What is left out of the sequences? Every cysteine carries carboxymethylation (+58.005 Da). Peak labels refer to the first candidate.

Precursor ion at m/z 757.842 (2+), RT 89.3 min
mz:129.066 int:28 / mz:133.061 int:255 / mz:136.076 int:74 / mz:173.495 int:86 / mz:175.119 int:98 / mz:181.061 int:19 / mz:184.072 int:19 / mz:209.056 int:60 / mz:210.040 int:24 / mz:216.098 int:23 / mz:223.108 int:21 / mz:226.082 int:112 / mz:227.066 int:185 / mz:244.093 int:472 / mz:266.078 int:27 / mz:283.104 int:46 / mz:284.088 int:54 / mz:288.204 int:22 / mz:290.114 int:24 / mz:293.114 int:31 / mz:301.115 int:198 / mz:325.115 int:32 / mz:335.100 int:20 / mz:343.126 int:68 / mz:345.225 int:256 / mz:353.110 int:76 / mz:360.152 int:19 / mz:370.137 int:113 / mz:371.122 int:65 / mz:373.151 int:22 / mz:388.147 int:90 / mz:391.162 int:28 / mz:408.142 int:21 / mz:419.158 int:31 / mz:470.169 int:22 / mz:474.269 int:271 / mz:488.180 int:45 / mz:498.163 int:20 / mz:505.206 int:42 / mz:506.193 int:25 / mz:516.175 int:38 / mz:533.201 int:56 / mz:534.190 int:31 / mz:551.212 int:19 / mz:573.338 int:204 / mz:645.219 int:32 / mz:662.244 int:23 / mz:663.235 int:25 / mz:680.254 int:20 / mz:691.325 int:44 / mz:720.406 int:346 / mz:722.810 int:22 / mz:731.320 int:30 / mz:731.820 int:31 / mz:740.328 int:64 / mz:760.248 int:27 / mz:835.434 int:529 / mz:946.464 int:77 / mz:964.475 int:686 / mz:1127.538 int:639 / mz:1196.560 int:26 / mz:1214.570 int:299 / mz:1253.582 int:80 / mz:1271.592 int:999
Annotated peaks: 136.08 [immonium Y]; 175.12 [y(1)]; 216.10 [a(2)]; 226.08 [b(2)-H2O]; 227.07 [b(2)-NH3]; 244.09 [b(2)]; 283.10 [b(3)-H2O]; 284.09 [b(3)-NH3]; 288.20 [y(2)]; 293.11 [int(YE)]; 301.12 [b(3)]; 345.23 [y(3)]; 360.15 [a(4)]; 370.14 [b(4)-H2O]; 371.12 [b(4)-NH3]; 388.15 [b(4)]; 408.14 [int(YED)]; 474.27 [y(4)]; 533.20 [b(5)-H2O]; 534.19 [b(5)-NH3]; 551.21 [b(5)]; 573.34 [y(5)]; 662.24 [b(6)-H2O]; 680.25 [b(6)]; 691.33 [y(12)-H2O++]; 720.41 [y(6)]; 835.43 [y(7)]; 946.46 [y(8)-H2O]; 964.48 [y(8)]; 1127.54 [y(9)]; 1196.56 [y(10)-H2O]; 1214.57 [y(10)]; 1253.58 [y(11)-H2O]; 1271.59 [y(11)]
Candidate: DQGSYEDFVEGLR
Posterior probability: 0.99
Modified residues: none
Molecular formula: C65H95N17O25
Backbone bonds with an ion: 11 of 12
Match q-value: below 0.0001
Residues the ladder does not order: D1-Q2

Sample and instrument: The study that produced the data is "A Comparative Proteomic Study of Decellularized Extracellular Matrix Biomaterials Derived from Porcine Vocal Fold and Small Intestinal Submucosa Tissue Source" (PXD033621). The sample analysed here came from Sus scrofa. Conditions of this sample: material: vocal fold; treatment: native (not decellularized). The protease used was trypsin. Instrument | Orbitrap Fusion.